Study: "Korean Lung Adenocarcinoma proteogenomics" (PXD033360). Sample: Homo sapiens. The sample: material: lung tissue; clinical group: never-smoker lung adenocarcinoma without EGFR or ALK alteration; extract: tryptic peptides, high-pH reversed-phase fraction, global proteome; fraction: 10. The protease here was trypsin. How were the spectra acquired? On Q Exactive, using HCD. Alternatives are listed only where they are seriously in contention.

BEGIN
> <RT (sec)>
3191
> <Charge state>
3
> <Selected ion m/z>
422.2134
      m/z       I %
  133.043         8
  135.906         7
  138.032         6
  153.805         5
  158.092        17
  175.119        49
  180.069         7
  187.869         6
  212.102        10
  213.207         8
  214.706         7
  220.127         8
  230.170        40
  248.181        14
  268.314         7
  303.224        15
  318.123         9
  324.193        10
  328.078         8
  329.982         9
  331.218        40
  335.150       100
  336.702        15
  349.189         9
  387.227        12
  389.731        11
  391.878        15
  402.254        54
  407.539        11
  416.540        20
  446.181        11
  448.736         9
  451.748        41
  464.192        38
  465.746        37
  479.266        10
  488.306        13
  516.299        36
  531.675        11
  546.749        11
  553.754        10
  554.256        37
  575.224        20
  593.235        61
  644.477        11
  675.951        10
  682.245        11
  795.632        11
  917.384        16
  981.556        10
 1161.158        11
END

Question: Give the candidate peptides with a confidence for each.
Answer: (tmt)-TANREEC(cam)R
Posterior probability: 0.99

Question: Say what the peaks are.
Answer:
335.150	y2
593.235	y4
402.254	b2
175.119	y1
331.218	b1
230.170	tag ion
464.192	y3
465.746	b6^2
516.299	b3
575.224	y4-H2O
416.540	parent-NH3^3
158.092	y1-NH3
917.384	y7-NH3
303.224	a1
336.702	b4^2
488.306	a3
446.181	y3-H2O
318.123	y2-NH3
133.043	imm. C(cam)

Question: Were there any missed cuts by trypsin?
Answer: Yes; the enzyme missed 1, after R4.

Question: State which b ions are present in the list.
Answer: b1, b2, b3, b4 and b6.